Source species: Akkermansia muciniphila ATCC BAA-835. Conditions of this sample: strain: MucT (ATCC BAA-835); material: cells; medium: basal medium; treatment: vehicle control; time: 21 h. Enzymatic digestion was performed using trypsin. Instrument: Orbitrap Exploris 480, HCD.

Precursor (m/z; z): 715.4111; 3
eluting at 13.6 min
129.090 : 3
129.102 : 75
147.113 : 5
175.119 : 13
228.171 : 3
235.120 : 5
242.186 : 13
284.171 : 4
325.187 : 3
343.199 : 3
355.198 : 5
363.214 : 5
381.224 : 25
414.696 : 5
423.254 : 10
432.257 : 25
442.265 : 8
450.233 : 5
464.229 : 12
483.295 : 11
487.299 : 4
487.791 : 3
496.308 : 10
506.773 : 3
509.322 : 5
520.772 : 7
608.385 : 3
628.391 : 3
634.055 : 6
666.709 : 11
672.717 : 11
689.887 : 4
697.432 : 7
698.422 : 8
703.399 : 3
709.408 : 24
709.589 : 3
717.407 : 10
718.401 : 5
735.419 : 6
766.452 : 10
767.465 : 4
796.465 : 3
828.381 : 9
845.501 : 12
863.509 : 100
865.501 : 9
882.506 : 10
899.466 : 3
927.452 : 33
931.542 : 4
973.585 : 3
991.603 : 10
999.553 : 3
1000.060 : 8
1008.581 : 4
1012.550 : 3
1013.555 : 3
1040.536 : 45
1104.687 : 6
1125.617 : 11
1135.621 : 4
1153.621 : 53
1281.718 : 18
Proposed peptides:
  EDIERGQVIIKPGTVKPHK - near certain, 99%
Elemental formula: C95H162N28O28 | Calculated monoisotopic mass: 2143.2113 Da | Precursor error: +0.1 ppm | Backbone bonds with an ion: 13 of 18 | Protein: Elongation factor Tu (tuf, B2UQY9) | Location: 285-303 | Order not shown by the fragments: E1-D2, I3-Q7
Fragment assignments: 147.113 (y_1); 284.171 (y_2); 381.224 (y_3); 509.322 (y_4); 608.385 (y_5); 766.452 (y_7); 863.509 (y_8); 432.257 (y_8++); 991.603 (y_9); 496.308 (y_9++); 1104.687 (y_10); 634.055 (y_17+++); 828.381 (b_7); 414.696 (b_7++); 927.452 (b_8); 464.229 (b_8++); 1040.536 (b_9); 520.772 (b_9++); 1153.621 (b_10); 1281.718 (b_11); 689.887 (b_12++); 718.401 (b_13++); 882.506 (b_16++); 999.553 (b_18++); 129.102 (y_1-H2O); 363.214 (y_3-H2O); 845.501 (y_8-H2O); 423.254 (y_8-H2O++); 973.585 (y_9-H2O); 487.299 (y_9-H2O++); 487.791 (y_9-NH3++); 709.408 (prec-H2O+++); 228.171 (internal VK); 235.120 (internal PH); 242.186 (internal IK); 355.198 (internal PGTV); 483.295 (internal PGTVK)